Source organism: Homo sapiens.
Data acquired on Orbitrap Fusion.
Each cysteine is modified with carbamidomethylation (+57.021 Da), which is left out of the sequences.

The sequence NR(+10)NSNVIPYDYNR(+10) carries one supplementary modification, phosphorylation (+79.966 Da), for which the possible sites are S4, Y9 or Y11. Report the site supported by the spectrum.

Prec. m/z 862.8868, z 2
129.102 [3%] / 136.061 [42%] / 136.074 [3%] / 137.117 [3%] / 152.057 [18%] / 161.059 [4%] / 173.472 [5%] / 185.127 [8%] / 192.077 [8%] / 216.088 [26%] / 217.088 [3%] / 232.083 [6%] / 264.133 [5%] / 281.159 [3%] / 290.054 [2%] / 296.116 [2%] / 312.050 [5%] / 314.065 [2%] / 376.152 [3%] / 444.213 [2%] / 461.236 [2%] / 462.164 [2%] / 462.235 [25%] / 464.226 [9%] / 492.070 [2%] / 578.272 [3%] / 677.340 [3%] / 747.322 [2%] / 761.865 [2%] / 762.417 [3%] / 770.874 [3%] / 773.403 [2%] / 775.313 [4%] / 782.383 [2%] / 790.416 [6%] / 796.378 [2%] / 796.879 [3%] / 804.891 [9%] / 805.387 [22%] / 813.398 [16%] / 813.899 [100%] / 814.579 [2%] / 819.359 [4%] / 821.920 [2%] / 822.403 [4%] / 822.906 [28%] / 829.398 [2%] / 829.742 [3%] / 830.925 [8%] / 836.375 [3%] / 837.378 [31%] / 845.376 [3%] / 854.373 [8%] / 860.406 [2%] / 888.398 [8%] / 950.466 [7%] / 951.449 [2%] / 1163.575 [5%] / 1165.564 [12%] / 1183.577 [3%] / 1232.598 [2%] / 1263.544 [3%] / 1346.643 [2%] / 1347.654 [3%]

Fits S4, not Y9: y6+ at 837.378, b7+ at 888.398 and y7+ at 950.466. The observation of y3+ at 462.235, y6+ at 837.378 and b7+ at 888.398 is consistent with S4 and inconsistent with Y11. Site = S4; peptide = NR(+10)NS(ph)NVIPYDYNR(+10).

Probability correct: 99%
Annotated peaks: imm Y (136.07), y1+ (185.13), b2-NH3+ (264.13), b2+ (281.16), internal-PYD (376.15), y3+ (462.24), b4-H3PO4+ (464.23), b5-H3PO4+ (578.27), b6-H3PO4+ (677.34), a6+ (747.32), b6+ (775.31), b7-H3PO4+ (790.42), prec-H3PO4++ (813.90), y6+ (837.38), prec-NH3++ (854.37), a7+ (860.41), b7+ (888.40), y7+ (950.47), y9+ (1163.58), b10-H3PO4+ (1165.56), y10-H3PO4+ (1232.60), b10+ (1263.54), y11-H3PO4+ (1346.64), y11-H3PO4+ M+1 (1347.65)